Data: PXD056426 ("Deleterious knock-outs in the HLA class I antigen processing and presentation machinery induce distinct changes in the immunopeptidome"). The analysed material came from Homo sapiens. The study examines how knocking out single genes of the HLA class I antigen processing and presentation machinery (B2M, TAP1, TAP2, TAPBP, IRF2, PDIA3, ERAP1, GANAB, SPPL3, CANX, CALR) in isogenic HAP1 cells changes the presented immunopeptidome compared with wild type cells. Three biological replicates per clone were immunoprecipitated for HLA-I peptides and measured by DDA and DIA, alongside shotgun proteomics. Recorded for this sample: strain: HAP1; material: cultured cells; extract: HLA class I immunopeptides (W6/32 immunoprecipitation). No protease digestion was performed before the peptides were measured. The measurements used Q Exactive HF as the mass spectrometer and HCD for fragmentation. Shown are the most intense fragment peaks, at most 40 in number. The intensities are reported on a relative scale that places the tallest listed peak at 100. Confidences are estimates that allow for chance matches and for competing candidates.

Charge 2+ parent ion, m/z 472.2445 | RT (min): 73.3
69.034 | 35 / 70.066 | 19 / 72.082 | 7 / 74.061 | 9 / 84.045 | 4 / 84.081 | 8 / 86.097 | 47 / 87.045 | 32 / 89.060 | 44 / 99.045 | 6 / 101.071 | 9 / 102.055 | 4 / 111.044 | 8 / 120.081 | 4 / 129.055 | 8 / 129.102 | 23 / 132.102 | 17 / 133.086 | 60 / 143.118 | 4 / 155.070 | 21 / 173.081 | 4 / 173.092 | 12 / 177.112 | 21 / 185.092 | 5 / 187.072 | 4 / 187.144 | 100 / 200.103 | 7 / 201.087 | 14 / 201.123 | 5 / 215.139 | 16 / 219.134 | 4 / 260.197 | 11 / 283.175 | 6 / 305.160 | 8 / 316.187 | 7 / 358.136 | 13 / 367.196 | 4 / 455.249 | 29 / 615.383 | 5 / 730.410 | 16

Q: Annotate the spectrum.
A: immonium L/I = 86.097; immonium P = 70.066; y1 = 132.102; b2 = 201.087; a2 = 173.092; immonium Q = 101.071; y3 = 316.187; y2-H2O = 201.123; y2 = 219.134; immonium E = 102.055; immonium E-H2O = 84.045

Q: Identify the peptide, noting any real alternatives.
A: AEAQLDPSL 98%

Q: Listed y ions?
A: y1, y2 and y3.